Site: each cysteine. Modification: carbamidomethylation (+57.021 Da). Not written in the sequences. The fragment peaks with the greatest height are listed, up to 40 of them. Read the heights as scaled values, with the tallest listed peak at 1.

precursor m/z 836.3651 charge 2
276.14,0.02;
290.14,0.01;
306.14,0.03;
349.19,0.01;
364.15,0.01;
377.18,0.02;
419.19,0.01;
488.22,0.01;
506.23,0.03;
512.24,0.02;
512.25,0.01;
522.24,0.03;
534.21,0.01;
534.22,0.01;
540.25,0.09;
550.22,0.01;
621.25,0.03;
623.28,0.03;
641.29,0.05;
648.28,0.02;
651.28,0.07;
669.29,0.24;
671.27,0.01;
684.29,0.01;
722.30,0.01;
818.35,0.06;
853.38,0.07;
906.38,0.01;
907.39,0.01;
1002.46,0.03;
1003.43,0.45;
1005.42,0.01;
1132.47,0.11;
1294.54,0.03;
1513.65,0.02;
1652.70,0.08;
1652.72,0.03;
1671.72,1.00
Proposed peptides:
1) TGFAYEPSPTSN(+0.98)EDR	98%
Mods: deamidation on N12 | Chemical formula: C71H102N18O29 | Calculated monoisotopic mass: 1670.7060 Da | Precursor mass error: +5.8 ppm | Precursor neutral mass: 1670.716 Da
Fragment annotation: internal GFA at 276.14, y2+ at 290.14, b3+ at 306.14, a4+ at 349.19, internal AYE at 364.15, b4+ at 377.18, y3+ at 419.19, a5+ at 512.25, b5-H2O+ at 522.24, y4+ at 534.21, b5+ at 540.25, y5+ at 621.25, y11++ at 648.28, b6-H2O+ at 651.28, b6+ at 669.29, y6+ at 722.30, b8+ at 853.38, y8+ at 906.38, y9+ at 1003.43, y10+ at 1132.47, y13+ at 1513.65, precursor+ at 1671.72

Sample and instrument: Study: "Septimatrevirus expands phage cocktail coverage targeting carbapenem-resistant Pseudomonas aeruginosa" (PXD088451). Digestion enzyme: trypsin. The mass spectrometer was timsTOF HT.